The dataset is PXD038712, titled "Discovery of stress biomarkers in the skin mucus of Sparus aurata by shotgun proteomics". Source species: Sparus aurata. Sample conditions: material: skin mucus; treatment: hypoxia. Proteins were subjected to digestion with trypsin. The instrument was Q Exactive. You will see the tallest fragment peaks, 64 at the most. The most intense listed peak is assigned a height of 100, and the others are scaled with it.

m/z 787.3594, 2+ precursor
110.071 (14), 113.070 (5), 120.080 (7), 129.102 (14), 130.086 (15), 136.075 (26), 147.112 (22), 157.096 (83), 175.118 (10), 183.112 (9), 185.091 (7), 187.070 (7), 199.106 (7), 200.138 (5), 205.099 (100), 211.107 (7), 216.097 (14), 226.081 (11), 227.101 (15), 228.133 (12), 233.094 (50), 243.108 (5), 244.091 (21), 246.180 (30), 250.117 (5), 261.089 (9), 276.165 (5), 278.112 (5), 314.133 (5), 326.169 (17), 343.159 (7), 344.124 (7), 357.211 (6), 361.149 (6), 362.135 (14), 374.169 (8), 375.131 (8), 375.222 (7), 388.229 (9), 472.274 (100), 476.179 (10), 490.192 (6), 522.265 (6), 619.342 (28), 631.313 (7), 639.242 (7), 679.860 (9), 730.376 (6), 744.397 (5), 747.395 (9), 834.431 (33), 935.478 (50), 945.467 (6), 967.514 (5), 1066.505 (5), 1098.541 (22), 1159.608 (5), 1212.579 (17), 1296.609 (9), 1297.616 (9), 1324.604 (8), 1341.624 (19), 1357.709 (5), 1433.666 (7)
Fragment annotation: a(2) 205.10 | y(4) 472.27 | y(8) 935.48 | b(2) 233.09 | y(7) 834.43 | y(2) 246.18 | y(5) 619.34 | imm(Y) 136.08 | y(1) 147.11 | y(9) 1098.54 | internal-EN 244.09 | y(11) 1341.62 | y(10) 1212.58 | internal-PEV 326.17 | internal-PE 227.10 | y(1)-NH3 130.09 | y(1)-H2O 129.10 | internal-SQ 216.10 | b(3) 362.14 | internal-EN-H2O 226.08 | b(4) 476.18 | internal-ME 261.09 | y(6) 747.40 | internal-MEN 375.13 | y(11)-NH3 1324.60 | internal-FPE 374.17 | b(3)-H2O 344.12 | imm(F) 120.08 | internal-PE-CO 199.11 | y(3) 375.22 | b(5) 639.24 | y(6)-NH3 730.38 | y(3)-H2O 357.21 | internal-NY 278.11 | internal-NY-CO 250.12
Assignment: TMENYTSQFPEVK
Confidence in the match: very likely
Calculated mass: 1572.7130 Da | Matched intensity: 72% | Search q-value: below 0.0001 | Source protein: Bridging integrator 2b (bin2b, A0A671V3D0) | Location: 128-140 | Species: Sparus aurata | Order not fixed by the main ion series: T1-M2
Probably co-isolated: LNDQVNQLHSTYNSLQDNVR/3 at m/z 786.72, with y(1) 175.12 | b(2) 228.13 | b(3) 343.16 | y(3) 388.23 | y(5) 631.31 | y(6) 744.40 | y(8) 945.47 | y(11) 1296.61 | y(12) 1433.67